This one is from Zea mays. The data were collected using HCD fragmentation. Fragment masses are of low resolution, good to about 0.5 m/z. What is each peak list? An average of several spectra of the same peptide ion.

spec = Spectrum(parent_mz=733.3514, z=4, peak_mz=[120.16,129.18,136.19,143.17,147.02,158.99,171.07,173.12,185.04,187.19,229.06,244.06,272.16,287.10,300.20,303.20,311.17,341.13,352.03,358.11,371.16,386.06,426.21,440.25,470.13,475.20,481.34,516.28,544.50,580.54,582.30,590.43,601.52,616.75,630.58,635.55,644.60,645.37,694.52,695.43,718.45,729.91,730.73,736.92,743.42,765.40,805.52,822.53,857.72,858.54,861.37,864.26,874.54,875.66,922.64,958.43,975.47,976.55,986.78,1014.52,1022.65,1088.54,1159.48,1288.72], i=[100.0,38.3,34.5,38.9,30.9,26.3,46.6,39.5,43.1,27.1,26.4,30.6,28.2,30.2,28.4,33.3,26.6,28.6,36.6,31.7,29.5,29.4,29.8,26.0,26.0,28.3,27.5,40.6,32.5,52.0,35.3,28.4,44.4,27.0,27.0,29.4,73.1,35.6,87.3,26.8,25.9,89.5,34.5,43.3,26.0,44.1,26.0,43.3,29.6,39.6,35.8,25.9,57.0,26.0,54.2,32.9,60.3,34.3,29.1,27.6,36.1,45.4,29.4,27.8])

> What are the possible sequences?
FGFVTM(+15.99)STAEEANAAVEALNGTEVGDRK
Probability correct: 99%

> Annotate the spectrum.
147.02 y1
303.20 y2
475.20 y4
861.37 y8
975.47 y9
1088.54 y10
1159.48 y11
580.54 y11(2+)
1288.72 y12
694.52 y13(2+)
729.91 y14(2+)
765.40 y15(2+)
822.53 y16(2+)
857.72 y17(2+)
922.64 y18(2+)
986.78 y19(2+)
1022.65 y20(2+)
352.03 b3
958.43 b9
736.92 b14(2+)
187.19 b2-18
120.16 F immonium
976.55 y9 isotope